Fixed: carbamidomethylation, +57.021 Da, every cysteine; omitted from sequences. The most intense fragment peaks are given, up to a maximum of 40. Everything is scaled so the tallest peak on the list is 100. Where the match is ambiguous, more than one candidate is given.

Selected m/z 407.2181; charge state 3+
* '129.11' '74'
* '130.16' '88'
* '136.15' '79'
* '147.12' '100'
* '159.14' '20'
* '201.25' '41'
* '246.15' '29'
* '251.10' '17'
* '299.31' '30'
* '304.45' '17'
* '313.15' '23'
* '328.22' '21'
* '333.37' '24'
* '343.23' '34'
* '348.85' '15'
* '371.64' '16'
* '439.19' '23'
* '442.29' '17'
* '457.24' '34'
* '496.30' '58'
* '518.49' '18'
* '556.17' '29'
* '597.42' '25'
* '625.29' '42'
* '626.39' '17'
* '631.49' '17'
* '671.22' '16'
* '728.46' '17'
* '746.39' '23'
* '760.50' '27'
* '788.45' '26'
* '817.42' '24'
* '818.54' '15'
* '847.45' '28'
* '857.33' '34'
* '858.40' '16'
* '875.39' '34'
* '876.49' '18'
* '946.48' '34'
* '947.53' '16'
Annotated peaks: 147.12 (y1), 136.15 (Imm-Y), 129.11 (y1-H2O), 496.30 (y4), 201.25 (a2), 556.17 (b5), 246.15 (y2), 442.29 (b4)
Peptide: VEGRNPAYSVK - almost certain
Modifications: none; Formula: C53H86N16O17; Backbone bonds with an ion: 5 of 10; Precursor neutral mass: 1218.632 Da; Stretches of unproven order: V1-R4, P6-A7, Y8-S9

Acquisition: Digestion of the proteins employed trypsin. How were the spectra acquired? On Orbitrap Fusion, using HCD. Expect fragment mass errors of up to 0.5 m/z.